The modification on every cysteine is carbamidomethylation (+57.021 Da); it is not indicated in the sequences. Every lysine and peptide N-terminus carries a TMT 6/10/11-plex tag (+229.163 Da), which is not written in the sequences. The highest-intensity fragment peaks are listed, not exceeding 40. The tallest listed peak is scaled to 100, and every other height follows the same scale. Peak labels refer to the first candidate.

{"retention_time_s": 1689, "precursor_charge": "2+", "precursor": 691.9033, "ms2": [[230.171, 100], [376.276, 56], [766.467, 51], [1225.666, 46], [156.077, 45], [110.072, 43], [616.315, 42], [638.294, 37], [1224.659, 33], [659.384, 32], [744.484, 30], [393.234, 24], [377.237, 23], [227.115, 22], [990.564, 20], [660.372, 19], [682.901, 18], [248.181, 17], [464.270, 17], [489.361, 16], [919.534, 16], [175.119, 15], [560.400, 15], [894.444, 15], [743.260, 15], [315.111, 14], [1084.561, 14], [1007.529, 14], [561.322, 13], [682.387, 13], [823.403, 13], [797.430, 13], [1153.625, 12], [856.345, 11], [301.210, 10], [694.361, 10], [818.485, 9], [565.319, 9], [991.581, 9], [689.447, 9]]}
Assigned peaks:
230.171  whole tag
376.276  y1
393.234  b1
464.270  b2
489.361  y2
560.400  y3
565.319  b3
682.901  prec-H2O(2+)
689.447  y4
694.361  b4
818.485  y5
823.403  b5
894.444  b6
919.534  y6
990.564  y7
1007.529  b7
ID: YATEEALK, probability 0.99
Modifications: only the fixed ones
Chemical formula: C57[13C]8H105N11[15N]2O19
Share of listed intensity explained: 38%
Measured neutral mass: 1381.792 Da
Order not fixed by the main ion series: none

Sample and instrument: The sample material stems from Rattus norvegicus. Experimental condition: material: adenohypophysis; multiplexed conditions: negative control and GnRH (gonadorelin) treated. Protease: trypsin. Setup: Q Exactive HF, HCD.